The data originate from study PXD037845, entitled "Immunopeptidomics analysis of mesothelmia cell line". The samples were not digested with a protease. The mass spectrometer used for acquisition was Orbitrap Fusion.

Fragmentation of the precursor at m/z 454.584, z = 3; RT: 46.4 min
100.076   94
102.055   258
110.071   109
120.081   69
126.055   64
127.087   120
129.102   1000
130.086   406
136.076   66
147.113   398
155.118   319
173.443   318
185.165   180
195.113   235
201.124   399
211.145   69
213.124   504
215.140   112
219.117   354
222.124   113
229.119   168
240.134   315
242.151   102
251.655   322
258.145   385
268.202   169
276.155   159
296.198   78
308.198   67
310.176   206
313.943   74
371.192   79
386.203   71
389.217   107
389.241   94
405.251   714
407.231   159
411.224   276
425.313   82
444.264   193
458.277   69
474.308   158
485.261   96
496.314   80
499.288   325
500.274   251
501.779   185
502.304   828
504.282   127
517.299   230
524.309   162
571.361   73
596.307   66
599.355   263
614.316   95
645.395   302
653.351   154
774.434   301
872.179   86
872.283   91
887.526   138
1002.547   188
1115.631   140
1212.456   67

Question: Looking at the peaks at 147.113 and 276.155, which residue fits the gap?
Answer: The separation is 129.042, consistent with glutamate (E) at residue mass 129.043.

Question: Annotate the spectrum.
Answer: 147.113 y1 +K, 276.155 y2 +E, 389.241 y3 +I, 517.299 y4 +Q, 645.395 y5 +K, 774.434 y6 +E, 887.526 y7 +L, 444.264 y7(2+), 1002.547 y8 +D, 501.779 y8(2+), 1115.631 y9 +I, 129.102 y1-H2O, 130.086 y1-NH3, 258.145 y2-H2O, 499.288 y4-H2O, 500.274 y4-NH3, 296.198 b3-CH4SO, 411.224 b4-CH4SO, 524.309 b5-CH4SO, 653.351 b6-CH4SO, 219.117 a2, 371.192 QIE internal, 386.203 EKQ internal, 102.055 imm(E)

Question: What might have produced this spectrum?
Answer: M[+15.9949]VIDLEKQIEK, probability 99%

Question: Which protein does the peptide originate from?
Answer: Pre-mRNA-splicing factor SYF2 (SYF2, O95926), residues 182 to 192.

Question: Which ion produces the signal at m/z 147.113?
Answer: For m/z 147.113, the assignment is y1: the last residue (K), charge 1+.